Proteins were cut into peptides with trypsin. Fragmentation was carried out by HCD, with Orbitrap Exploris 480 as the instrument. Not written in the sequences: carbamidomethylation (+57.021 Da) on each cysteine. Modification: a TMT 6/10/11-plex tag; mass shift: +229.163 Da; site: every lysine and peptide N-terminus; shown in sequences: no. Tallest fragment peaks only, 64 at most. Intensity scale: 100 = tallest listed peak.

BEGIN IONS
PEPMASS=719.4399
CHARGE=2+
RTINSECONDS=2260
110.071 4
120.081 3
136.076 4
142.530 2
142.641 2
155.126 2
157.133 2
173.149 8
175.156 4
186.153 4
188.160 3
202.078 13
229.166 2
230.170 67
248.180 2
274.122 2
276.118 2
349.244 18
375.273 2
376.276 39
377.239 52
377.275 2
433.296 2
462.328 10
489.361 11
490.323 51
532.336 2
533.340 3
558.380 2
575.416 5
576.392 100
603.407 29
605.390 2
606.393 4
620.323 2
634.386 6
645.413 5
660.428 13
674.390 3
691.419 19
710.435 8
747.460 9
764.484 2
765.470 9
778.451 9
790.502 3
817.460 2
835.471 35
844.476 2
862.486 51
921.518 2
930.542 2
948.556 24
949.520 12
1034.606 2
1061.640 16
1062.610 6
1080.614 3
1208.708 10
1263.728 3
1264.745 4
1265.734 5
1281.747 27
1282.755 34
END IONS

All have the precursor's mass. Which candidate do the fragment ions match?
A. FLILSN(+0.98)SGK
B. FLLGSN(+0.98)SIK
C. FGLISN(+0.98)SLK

Answer B: FLLGSN(+0.98)SIK.

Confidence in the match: near certain, 99%
Peaks accounted for: 376.276 is y1, 489.361 is y2, 576.392 is y3, 691.419 is y4, 778.451 is y5, 835.471 is y6, 948.556 is y7, 1061.640 is y8, 377.239 is b1, 490.323 is b2, 603.407 is b3, 660.428 is b4, 747.460 is b5, 862.486 is b6, 949.520 is b7, 1062.610 is b8, 558.380 is y3-H2O, 674.390 is y4-NH3, 817.460 is y6-H2O, 930.542 is y7-H2O, 844.476 is b6-H2O, 349.244 is a1, 462.328 is a2, 575.416 is a3, 921.518 is a7, 1034.606 is a8, 710.435 is precursor-H2O^2+, 120.081 is imm(F), 230.170 is intact tag